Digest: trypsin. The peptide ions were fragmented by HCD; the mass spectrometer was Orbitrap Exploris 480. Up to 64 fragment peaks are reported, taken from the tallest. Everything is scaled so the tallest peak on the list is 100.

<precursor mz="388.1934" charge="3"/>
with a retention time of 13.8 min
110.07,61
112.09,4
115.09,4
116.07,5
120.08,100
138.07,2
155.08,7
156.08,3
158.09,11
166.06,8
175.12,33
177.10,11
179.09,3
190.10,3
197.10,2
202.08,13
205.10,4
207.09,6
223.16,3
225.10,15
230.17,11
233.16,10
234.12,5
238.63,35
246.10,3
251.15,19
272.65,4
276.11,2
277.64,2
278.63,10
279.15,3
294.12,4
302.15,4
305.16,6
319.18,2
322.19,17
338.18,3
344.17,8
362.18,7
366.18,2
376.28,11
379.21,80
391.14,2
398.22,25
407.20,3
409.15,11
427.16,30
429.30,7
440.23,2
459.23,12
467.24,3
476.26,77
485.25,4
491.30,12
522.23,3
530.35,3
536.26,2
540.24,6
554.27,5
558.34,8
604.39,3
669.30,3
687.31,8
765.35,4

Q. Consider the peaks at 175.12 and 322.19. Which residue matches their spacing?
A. The residue matching the gap of 147.07 is phenylalanine (F), residue mass 147.07.

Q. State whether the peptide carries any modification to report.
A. None to report.

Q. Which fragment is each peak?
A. 175.12 = y1; 322.19 = y2; 379.21 = y3; 476.26 = y4; 238.63 = y4++; 765.35 = y7; 398.22 = b3; 485.25 = b4; 687.31 = b6; 158.09 = y1-NH3; 305.16 = y2-NH3; 362.18 = y3-NH3; 459.23 = y4-NH3; 467.24 = b4-H2O; 234.12 = b4-H2O++; 554.27 = b5-H2O; 277.64 = b5-H2O++; 669.30 = b6-H2O; 233.16 = a2; 155.08 = int PG; 177.10 = int GF-CO; 197.10 = int HS-CO; 205.10 = int GF; 207.09 = int HS-H2O; 223.16 = int IH-CO; 225.10 = int HS; 251.15 = int IH; 302.15 = int PGF; 338.18 = int IHS; 427.16 = int HSSD; 110.07 = immonium H; 112.09 = immonium R-NH3; 120.08 = immonium F

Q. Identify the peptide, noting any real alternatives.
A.
#1 FIHSSDPGFR (very strong, 99%)

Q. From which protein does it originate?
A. Uncharacterized protein (EG352_19655, A0A1Z3W8G5, Chryseobacterium indologenes), residues 78 to 87; the same sequence is also encoded elsewhere (other genes: 4).